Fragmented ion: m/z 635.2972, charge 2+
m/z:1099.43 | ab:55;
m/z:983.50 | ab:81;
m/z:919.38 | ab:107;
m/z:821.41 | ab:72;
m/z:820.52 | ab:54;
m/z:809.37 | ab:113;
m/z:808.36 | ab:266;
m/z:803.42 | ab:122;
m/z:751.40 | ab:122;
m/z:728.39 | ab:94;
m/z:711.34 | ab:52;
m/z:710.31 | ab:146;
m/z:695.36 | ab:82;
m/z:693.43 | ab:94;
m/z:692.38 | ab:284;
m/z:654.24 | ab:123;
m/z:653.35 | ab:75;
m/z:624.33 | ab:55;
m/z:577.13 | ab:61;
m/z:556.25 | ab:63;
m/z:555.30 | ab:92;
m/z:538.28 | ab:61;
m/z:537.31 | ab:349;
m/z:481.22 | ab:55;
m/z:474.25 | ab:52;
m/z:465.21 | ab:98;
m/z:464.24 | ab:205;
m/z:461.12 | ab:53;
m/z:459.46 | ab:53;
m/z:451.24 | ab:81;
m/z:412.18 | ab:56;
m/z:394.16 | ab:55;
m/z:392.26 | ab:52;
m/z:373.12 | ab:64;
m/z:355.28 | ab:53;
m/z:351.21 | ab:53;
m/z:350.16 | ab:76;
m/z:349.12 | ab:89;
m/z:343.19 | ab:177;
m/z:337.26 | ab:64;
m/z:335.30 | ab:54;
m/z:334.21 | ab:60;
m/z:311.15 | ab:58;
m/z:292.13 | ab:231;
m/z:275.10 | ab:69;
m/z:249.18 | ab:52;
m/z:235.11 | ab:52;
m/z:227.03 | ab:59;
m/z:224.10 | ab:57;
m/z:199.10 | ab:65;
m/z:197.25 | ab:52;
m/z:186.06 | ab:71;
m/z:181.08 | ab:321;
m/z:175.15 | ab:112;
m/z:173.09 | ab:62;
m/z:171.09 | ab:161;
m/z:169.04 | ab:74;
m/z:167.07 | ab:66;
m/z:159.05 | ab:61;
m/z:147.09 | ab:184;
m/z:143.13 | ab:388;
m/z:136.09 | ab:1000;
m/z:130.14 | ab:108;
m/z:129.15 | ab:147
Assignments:
147.09  y1
343.19  y3
654.24  y6
751.40  y7
808.36  y8
1099.43  y10
171.09  b2
334.21  b3
129.15  y1-H2O
412.18  y4-H3PO4
653.35  y7-H3PO4
710.31  y8-H3PO4
919.38  y9-NH3
143.13  a2
136.09  imm Y
711.34  y8-H3PO4 isotope
809.37  y8 isotope
Hits:
#1 AVYQGPGSS[Phospho]PVK (prob. 90%)
#2 AVYQGPGS[Phospho]SPVK (prob. 5%)
Molecular formula: C53H85N14O20P
Mass error: -0.3 ppm
Protein: Catechol O-methyltransferase (Comt, O88587)
Location: 253-264
Protein's organism: Mus musculus
Precursor neutral mass: 1268.580 Da

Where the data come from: Sample from Mus musculus. Spectrometer: Orbitrap Fusion Lumos. The fragment scans are low resolution (about ±0.5 m/z).